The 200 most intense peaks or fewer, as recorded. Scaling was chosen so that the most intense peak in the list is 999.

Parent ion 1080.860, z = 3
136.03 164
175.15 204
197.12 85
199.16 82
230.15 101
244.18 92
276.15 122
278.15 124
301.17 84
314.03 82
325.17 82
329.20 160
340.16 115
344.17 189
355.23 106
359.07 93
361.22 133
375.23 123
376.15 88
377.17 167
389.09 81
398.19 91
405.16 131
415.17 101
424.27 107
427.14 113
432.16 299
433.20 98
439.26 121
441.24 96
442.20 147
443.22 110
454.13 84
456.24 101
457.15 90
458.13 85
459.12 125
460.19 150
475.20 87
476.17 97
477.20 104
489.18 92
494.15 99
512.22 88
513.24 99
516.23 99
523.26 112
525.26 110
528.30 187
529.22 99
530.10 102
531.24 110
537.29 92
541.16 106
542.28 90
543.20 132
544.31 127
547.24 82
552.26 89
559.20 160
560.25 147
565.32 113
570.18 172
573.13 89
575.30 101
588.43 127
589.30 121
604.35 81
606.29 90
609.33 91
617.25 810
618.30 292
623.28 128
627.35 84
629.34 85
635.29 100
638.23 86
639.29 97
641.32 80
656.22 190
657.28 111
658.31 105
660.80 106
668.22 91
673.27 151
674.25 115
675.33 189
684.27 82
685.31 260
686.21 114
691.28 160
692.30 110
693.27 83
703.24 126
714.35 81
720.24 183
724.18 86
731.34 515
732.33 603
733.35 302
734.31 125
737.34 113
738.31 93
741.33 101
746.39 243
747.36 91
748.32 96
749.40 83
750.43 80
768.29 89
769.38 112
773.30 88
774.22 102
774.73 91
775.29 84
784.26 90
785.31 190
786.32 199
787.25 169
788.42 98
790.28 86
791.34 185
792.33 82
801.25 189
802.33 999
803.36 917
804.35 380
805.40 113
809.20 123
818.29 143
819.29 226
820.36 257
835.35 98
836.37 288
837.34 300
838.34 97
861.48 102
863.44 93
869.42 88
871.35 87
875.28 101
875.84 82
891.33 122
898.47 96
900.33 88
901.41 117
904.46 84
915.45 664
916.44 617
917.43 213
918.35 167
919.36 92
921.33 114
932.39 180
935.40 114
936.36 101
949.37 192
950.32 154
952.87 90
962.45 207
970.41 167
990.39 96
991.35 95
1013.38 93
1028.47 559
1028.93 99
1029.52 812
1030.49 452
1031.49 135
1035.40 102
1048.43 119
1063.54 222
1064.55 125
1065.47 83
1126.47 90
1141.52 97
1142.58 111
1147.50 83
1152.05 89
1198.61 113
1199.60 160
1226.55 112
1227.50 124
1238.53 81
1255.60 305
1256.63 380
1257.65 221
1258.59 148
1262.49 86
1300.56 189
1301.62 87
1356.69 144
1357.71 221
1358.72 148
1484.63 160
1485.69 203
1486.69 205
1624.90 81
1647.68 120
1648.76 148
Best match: YNSEENVIVGNTC[Carbamidomethyl]LYGATGGILLANGQAGER - 99%
Modified residues: carbamidomethylation on C13; Elemental formula: C137H218N40O49S; Theoretical neutral mass: 3239.5517 Da; Matched intensity: 25%; Bonds covered: 19 of 30; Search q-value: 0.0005; Order taken from the database: Y1-N2, S3-E4, N6-V7, G10-A17, G29-E30
Assignments:
- y8+, 802.33
- y6+, 617.25
- y9+, 915.45
- y10+, 1028.47
- y7+, 731.34
- y13+, 1255.60
- y4+, 432.16
- y6+ isotope, 618.30
- b7+, 836.37
- b7-NH3+, 819.29
- y1+, 175.15
- b8+, 949.37
- y8-NH3+, 785.31
- b6-NH3+, 720.24
- b8-NH3+, 932.39
- immonium Y, 136.03
- y5+, 560.25
- y14+, 1356.69
- b7-H2O+, 818.29
- y3+, 361.22
- y5-NH3+, 543.20
- b5+, 623.28
- b2+, 278.15
- b9+, 1048.43
- y12+, 1198.61
- y4-NH3+, 415.17
- b4+, 494.15
- y4+ isotope, 433.20
- y11+, 1141.52
- b4-H2O+, 476.17

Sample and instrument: This sample is of Trichodesmium erythraeum IMS101 origin. The sample: strain: IMS101. The protease here was trypsin. Analysis was carried out on Orbitrap Fusion. Fragment masses are of low resolution, good to about 0.5 m/z.